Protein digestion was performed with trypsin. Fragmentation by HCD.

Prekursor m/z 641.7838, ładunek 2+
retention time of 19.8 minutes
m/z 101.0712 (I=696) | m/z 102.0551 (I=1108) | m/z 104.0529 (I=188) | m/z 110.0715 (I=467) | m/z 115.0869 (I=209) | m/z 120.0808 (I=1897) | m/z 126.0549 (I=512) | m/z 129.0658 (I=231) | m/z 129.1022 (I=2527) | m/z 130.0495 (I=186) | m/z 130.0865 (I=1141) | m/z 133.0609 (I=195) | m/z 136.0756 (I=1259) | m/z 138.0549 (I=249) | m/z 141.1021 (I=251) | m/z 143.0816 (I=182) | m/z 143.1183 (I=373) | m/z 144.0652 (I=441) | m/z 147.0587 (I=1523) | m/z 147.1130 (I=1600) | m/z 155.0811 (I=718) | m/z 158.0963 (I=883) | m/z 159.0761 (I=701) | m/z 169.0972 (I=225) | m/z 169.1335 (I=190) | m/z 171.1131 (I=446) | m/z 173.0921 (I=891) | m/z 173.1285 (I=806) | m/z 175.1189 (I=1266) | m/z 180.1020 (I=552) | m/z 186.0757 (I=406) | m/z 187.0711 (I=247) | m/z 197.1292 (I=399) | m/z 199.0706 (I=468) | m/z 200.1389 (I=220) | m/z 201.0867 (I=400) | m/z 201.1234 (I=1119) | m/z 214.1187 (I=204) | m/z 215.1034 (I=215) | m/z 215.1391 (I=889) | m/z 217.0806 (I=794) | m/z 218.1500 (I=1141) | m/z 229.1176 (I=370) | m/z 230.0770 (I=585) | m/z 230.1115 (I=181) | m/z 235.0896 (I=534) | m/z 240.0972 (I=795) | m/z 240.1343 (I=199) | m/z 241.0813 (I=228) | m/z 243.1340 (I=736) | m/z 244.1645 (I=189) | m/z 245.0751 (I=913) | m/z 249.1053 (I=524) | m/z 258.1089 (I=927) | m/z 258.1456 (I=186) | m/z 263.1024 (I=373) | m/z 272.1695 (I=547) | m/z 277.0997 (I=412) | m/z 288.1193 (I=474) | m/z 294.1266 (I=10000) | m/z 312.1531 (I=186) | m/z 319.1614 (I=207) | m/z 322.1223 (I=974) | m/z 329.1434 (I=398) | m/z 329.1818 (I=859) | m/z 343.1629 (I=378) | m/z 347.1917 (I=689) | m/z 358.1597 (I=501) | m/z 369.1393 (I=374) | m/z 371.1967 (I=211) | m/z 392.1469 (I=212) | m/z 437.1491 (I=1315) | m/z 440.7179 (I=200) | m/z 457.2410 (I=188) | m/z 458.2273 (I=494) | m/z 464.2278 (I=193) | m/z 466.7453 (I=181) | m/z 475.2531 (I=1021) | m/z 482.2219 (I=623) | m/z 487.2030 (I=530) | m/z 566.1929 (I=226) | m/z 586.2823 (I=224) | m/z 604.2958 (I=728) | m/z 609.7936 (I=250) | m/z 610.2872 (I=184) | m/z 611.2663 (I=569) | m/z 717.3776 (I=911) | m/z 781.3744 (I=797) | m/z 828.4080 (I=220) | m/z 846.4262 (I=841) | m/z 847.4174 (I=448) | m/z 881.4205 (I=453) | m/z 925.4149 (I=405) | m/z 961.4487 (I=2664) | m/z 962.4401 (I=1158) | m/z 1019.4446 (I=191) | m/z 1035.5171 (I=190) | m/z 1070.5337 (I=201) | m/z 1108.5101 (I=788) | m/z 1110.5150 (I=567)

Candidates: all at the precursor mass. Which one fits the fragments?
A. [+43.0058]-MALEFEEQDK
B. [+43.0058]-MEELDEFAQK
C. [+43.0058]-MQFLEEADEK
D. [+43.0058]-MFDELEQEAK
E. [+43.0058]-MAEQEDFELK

D, which is [+43.0058]-MFDELEQEAK. Number of matched b and y ions: 2 for A, 2 for B, 2 for C, 12 for D and 2 for E.

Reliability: 99%
Fragment annotation:
y1 +K	147.1130
y2 +A	218.1500
y3 +E	347.1917
y4 +Q	475.2531
y5 +E	604.2958
y6 +L	717.3776
y7 +E	846.4262
y8 +D	961.4487
y9 +F	1108.5101
b2 +[+43.0058]-MF	322.1223
b3 +D	437.1491
b4 +E	566.1929
y1-H2O	129.1022
y1-NH3	130.0865
y2-H2O	200.1389
y2-NH3	201.1234
y3-H2O	329.1818
y4-H2O	457.2410
y4-NH3	458.2273
y5-H2O	586.2823
y7-H2O	828.4080
a1	147.0587
a2	294.1266
EA-CO internal	173.0921
EA internal	201.0867
EL-CO internal	215.1391
DE-CO internal	217.0806
EQ-CO internal	230.1115
EQ-H2O internal	240.0972
EL internal	243.1340
DE internal	245.0751
EQ internal	258.1089
FD internal	263.1024
QEA internal	329.1434
DEL internal	358.1597
FDE internal	392.1469
DELE internal	487.2030
Imm-Q	101.0712
Imm-E	102.0551
Imm-M	104.0529
Imm-F	120.0808